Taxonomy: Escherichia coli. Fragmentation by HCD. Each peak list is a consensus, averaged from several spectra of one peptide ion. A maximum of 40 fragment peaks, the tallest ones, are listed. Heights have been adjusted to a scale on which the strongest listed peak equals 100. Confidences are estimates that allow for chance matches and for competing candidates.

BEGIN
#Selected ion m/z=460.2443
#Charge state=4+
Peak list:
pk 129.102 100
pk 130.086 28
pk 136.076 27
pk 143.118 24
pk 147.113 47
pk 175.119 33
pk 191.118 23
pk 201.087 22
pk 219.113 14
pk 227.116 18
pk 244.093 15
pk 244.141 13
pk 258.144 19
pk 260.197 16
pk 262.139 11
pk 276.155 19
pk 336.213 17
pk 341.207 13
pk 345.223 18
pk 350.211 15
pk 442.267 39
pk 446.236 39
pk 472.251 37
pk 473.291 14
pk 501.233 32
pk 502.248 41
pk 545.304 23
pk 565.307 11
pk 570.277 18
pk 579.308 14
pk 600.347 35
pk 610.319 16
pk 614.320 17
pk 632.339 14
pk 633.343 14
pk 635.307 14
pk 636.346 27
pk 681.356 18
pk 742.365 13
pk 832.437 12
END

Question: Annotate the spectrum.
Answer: y1-H2O at 129.10 | y1 at 147.11 | b4 at 472.25 | b5 at 600.35 | y1-NH3 at 130.09 | y2-NH3 at 258.14 | y10++ at 570.28 | y6 at 681.36 | b2-NH3 at 227.12 | y5 at 610.32 | b6++ at 350.21 | b10++ at 579.31 | b6-H2O++ at 341.21 | b2 at 244.14

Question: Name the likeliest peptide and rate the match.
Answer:
  SRLDKVSSFHASFTQK (0.99)